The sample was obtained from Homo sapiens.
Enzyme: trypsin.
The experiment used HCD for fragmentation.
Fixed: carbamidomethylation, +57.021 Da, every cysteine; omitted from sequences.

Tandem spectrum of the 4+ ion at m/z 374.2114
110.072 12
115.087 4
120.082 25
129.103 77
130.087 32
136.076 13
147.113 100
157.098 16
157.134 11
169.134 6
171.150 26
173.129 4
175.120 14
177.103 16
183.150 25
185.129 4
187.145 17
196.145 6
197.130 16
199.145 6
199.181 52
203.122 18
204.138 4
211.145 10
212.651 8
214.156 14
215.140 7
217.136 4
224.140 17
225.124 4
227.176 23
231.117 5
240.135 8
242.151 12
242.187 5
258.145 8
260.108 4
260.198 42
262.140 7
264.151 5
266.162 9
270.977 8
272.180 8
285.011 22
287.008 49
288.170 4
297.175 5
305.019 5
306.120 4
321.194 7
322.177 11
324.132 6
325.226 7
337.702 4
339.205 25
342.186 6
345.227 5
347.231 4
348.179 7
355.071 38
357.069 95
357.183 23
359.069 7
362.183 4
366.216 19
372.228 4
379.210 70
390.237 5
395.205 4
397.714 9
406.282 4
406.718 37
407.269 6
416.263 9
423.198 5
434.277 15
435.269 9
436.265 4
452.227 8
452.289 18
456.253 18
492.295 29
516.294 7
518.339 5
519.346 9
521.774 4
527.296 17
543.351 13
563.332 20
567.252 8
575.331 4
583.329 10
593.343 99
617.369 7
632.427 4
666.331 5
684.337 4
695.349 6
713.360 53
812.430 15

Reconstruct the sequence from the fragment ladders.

The precursor sits at m/z 374.2114 with charge 4+, so the neutral mass is 1492.816 Da.

The y series goes from the C-terminus, and its starting value is water plus a proton (19.018):
y1 147.113: +128.095 = K
y2 262.140: +115.027 = D
y3 390.237: +128.097 = K
y4 527.296: +137.059 = H
y ion 713.360: +186.064 = a gap, perhaps W, or A + D, or E + G
y ion 812.430: +99.070 = V
Step from the last y ion to MH+: 681.39 = residues left unassigned

The b series goes from the N-terminus, and its starting value is a proton (1.007):
b2 242.151: +241.144 = a gap, perhaps L/I + Q
b3 339.205: +97.054 = P
b4 452.289: +113.084 = L/I
b5 583.329: +131.040 = M

Given the precursor mass, the b ion at 583.329 and the y ion at 812.430 break bonds that are 99.07 apart: V

Partial sequence: [241.144]PLMVV[186.064]HKDK. L stands for leucine or isoleucine, which have the same mass.

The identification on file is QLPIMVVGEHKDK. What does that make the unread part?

The gap of 241.144 is QL, calculated 241.143.
The gap of 186.064 is GE, calculated 186.064.
The whole peptide comes to 1492.807 Da, against 1492.816 measured.

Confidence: firm
What each peak is: 110.072 -> imm H; 129.103 -> y1-H2O; 130.087 -> y1-NH3; 147.113 -> y1; 214.156 -> a2; 224.140 -> b2-H2O; 225.124 -> b2-NH3; 242.151 -> b2; 262.140 -> y2; 264.151 -> y4++; 306.120 -> int. GEH-H2O; 321.194 -> b3-H2O; 322.177 -> b3-NH3; 324.132 -> int. GEH; 339.205 -> b3; 342.186 -> int. PIM; 357.183 -> y6++; 372.228 -> y3-H2O; 390.237 -> y3; 395.205 -> int. EHK; 397.714 -> y7-H2O++; 406.718 -> y7++; 423.198 -> int. VGEH; 434.277 -> b4-H2O; 452.227 -> int. GEHK; 452.289 -> b4; 456.253 -> y8++; 521.774 -> y9++; 527.296 -> y4; 583.329 -> b5; 695.349 -> y6-H2O; 713.360 -> y6; 812.430 -> y7